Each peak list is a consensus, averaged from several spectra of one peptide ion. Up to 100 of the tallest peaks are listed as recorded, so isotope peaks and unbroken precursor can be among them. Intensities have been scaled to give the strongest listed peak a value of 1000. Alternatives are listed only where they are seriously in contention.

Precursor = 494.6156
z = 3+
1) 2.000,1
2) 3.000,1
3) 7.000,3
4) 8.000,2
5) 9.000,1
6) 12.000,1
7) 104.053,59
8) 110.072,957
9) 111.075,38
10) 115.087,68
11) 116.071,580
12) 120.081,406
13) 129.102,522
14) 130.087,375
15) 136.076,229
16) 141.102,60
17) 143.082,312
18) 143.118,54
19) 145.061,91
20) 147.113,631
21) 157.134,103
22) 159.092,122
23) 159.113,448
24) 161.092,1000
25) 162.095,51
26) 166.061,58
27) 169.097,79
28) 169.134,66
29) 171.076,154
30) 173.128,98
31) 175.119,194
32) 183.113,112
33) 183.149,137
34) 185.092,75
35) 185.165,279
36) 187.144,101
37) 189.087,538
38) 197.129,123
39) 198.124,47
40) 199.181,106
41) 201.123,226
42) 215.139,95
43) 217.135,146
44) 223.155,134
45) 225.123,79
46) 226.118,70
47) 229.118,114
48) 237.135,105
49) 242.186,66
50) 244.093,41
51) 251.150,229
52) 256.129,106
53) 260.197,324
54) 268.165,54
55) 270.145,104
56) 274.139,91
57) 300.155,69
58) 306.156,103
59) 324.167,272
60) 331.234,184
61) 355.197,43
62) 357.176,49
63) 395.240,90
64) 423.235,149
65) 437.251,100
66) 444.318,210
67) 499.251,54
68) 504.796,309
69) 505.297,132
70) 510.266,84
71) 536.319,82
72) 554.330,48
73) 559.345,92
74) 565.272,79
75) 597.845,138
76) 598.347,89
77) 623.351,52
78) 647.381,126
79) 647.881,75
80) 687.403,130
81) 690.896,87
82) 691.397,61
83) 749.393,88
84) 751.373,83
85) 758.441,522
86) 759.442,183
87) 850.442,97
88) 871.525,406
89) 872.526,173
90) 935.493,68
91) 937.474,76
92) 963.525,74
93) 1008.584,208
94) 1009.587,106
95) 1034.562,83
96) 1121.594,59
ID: TSVSVHLAQDLALK (99%)
Mods: none
Calculated mass: 1480.8249 Da
Explained intensity: 64%
Backbone bonds with an ion: 13 of 13
Protein: Protein SopA (sopA, P62556)
Residues the ladder does not order: none
Annotation: 110.072 is immonium H; 111.075 is immonium H+i; 129.102 is y1-H2O; 130.087 is y1-NH3; 147.113 is y1; 161.092 is a2; 162.095 is a2+i; 171.076 is b2-H2O; 189.087 is b2; 201.123 is internal-DL-CO; 223.155 is internal-HL-CO; 229.118 is internal-DL; 237.135 is internal-VH; 242.186 is y2-H2O; 244.093 is internal-QD; 251.150 is internal-HL; 256.129 is internal-SVS-H2O; 260.197 is y2; 270.145 is b3-H2O; 274.139 is internal-SVS; 300.155 is internal-DLA; 306.156 is internal-SVH-H2O; 324.167 is internal-SVH; 331.234 is y3; 357.176 is b4-H2O; 423.235 is internal-VSVH; 437.251 is internal-SVHL; 444.318 is y4; 504.796 is y9^2; 505.297 is y9^2+i; 554.330 is y10^2; 559.345 is y5; 597.845 is y11^2; 598.347 is y11^2+i; 647.381 is y12^2; 647.881 is y12^2+i; 687.403 is y6; 690.896 is y13^2; 691.397 is y13^2+i; 758.441 is y7; 759.442 is y7+i; 871.525 is y8; 872.526 is y8+i; 1008.584 is y9; 1009.587 is y9+i

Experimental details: Sample species: Escherichia coli. Precursor fragmentation: HCD.